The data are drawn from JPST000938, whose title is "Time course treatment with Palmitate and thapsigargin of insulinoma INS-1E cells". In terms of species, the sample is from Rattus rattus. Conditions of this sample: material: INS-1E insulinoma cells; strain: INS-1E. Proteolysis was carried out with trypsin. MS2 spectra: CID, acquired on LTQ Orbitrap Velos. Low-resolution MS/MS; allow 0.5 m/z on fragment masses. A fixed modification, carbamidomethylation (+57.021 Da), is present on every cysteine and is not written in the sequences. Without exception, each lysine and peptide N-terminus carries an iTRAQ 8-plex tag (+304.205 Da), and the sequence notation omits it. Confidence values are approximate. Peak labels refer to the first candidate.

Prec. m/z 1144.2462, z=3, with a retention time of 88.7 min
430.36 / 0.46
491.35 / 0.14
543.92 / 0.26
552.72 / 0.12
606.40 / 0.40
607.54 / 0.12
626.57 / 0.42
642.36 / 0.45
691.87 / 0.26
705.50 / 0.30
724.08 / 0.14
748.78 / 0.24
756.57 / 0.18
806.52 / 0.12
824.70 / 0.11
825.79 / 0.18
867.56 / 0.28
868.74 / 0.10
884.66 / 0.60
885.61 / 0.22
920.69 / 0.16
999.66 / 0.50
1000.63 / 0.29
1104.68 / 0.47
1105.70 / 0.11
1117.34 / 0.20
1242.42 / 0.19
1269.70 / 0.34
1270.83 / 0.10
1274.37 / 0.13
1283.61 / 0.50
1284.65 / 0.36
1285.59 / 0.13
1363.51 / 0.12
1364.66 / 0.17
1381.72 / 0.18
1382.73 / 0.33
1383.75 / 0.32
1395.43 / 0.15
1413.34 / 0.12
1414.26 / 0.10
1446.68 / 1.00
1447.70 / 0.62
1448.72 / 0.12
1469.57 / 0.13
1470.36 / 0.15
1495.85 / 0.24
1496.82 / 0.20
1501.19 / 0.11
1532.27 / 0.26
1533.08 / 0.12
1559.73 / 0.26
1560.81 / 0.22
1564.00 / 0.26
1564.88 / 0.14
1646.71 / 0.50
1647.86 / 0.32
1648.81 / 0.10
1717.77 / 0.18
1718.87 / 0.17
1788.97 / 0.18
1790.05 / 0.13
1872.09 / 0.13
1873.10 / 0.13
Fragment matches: y4 (430.36), b2 (491.35), b3 (606.40), b3 13C (607.54), y6 (642.36), b10^2 (691.87), b4 (705.50), y12^2 (724.08), y7 (756.57), b5 (806.52), y9 (999.66), y9 13C (1000.63), b8-H2O (1104.68), b8-H2O 13C (1105.70), b9 (1269.70), b9 13C (1270.83), b20^2 (1274.37), y11 (1283.61), y11 13C (1284.65), y24^2 (1363.51), b10-H2O (1364.66), b10 (1382.73), b10 13C (1383.75), b22^2 (1395.43), y25^2 (1413.34), y12 (1446.68), y12 13C (1447.70), b11 (1495.85), b11 13C (1496.82), b24^2 (1501.19), y13 (1559.73), y13 13C (1560.81), y14 (1646.71), y14 13C (1647.86), y15 (1717.77), y15 13C (1718.87), y16 (1788.97), y16 13C (1790.05), b15 (1872.09), b15 13C (1873.10)
Best match: SVDVTNTTFLLM(ox)AASIYFHDQNPDAALR
Chance of being right: 0.99
PTMs: oxidation on M12 | Precursor error: -0.4 ppm | Intensity explained: 70% | Bonds covered: 18 of 27 | Order taken from the database: S1-V2, N6-F9, F18-H19, P23-D24, A25-R28